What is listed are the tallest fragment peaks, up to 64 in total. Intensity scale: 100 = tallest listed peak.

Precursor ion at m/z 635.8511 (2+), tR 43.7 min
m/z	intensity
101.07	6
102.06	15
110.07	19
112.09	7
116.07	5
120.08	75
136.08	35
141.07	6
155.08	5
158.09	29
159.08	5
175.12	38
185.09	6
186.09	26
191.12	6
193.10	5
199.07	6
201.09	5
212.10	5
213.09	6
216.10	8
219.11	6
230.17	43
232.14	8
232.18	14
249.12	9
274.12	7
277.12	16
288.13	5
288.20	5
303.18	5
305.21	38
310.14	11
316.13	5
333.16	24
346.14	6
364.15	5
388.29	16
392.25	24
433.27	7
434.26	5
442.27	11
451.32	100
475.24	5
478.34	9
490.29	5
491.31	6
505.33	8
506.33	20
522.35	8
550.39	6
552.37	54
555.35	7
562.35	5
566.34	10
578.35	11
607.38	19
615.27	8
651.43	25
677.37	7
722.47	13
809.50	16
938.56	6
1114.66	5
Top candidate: NAFESAVTK[TMTpro], probability 0.99
Chemical formula: C50[13C]7H92N12[15N]2O18 | Explained intensity: 46% | Backbone bonds with an ion: 7 of 8 | Precursor neutral mass: 1269.688 Da | Order not shown by the fragments: N1-A2
Marked peaks:
102.06  imm E
120.08  imm F
158.09  a2
186.09  b2
305.21  tag ion
316.13  b3-NH3
333.16  b3
346.14  FES-H2O internal
364.15  FES internal
451.32  y1
552.37  y2
651.43  y3
722.47  y4
809.50  y5

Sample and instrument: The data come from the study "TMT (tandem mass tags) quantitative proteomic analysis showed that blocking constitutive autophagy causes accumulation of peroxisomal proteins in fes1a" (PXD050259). Material from Arabidopsis thaliana was analysed. Sample details: material: seedlings; medium: MS solid medium. The peptides come from proteins digested with trypsin. Spectra were recorded on Q Exactive HF using HCD fragmentation.